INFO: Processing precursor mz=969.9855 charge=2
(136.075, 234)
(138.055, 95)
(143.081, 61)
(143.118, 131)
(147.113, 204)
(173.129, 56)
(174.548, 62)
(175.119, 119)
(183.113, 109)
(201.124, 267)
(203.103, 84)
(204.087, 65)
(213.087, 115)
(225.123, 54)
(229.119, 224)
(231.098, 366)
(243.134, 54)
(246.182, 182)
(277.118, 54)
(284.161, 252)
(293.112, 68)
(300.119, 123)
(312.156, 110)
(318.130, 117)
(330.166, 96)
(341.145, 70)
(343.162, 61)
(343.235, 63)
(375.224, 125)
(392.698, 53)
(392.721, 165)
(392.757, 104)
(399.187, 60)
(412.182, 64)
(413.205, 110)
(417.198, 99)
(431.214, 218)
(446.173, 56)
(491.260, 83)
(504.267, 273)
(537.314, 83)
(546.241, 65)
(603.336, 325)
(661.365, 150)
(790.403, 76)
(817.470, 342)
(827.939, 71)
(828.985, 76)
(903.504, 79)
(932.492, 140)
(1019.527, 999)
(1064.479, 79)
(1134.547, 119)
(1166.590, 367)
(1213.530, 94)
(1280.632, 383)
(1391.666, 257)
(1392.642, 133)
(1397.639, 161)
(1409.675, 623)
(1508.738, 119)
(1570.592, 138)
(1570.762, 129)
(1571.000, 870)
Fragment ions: 147.113: y1, 246.182: y2, 375.224: y3, 504.267: y4, 603.336: y5, 817.470: y7, 932.492: y8, 1019.527: y9, 1166.590: y10, 1280.632: y11, 1409.675: y12, 1508.738: y13, 201.124: b2, 431.214: b4, 1391.666: y12-H2O, 1392.642: y12-NH3, 183.113: b2-H2O, 284.161: b3-H2O, 413.205: b4-H2O, 173.129: a2, 203.103: internal TE-CO, 213.087: internal TE-H2O, 229.119: internal EV, 231.098: internal TE, 300.119: internal STE-H2O, 312.156: internal TEV-H2O, 318.130: internal STE, 330.166: internal TEV, 343.162: internal VEN, 417.198: internal STEV
Possible peptides: {"LSTEVENFSDTLVEEVK": "99%"}
Mods: none
Theoretical neutral mass: 1937.9470 Da
Observed mass: 1937.956 Da
Order not fixed by the main ion series: L1-S2, T3-E4, T11-L12

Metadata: Species of origin: Schistosoma mansoni. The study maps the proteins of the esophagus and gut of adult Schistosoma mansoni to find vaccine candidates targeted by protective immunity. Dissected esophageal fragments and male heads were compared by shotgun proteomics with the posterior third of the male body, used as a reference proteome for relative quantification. Recorded for this sample: material: esophageal fragment; time: adult, 45 days after mouse infection. Proteolytic enzyme: trypsin.